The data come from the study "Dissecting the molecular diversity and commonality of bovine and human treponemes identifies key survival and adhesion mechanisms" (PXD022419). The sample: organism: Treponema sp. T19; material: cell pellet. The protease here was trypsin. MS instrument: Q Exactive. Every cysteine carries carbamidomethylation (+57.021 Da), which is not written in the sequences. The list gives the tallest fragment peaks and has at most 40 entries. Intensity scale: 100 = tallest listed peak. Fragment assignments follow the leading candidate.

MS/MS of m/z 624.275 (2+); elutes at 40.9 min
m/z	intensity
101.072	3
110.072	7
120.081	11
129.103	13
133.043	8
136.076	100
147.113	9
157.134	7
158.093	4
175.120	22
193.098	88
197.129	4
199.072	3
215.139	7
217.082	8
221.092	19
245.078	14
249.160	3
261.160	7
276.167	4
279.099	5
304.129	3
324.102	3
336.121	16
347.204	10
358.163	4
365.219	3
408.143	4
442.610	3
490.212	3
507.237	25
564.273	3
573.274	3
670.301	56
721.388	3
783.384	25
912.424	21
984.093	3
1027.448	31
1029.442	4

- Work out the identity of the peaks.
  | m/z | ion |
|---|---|
| 175.12 | y1 |
| 276.17 | y2 |
| 347.20 | y3 |
| 507.24 | y4 |
| 670.30 | y5 |
| 783.38 | y6 |
| 912.42 | y7 |
| 1027.45 | y8 |
| 221.09 | b2 |
| 336.12 | b3 |
| 158.09 | y1-NH3 |
| 490.21 | y4-NH3 |
| 193.10 | a2 |
| 217.08 | internal-DE-CO |
| 245.08 | internal-DE |
| 279.10 | internal-YD |
| 324.10 | internal-YC |
| 358.16 | internal-DEL |
| 408.14 | internal-YDE |
| 133.04 | imm. C(cam) |
| 136.08 | imm. Y |

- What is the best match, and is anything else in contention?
  GYDELYCATR (confidence 0.99)

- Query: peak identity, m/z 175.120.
  m/z 175.120 is y1: the last residue (R), charge 1+.

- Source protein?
  Glutamyl-tRNA(Gln) amidotransferase subunit A (gatA, A0AA87TEE6, Treponema medium), residues 346 to 355.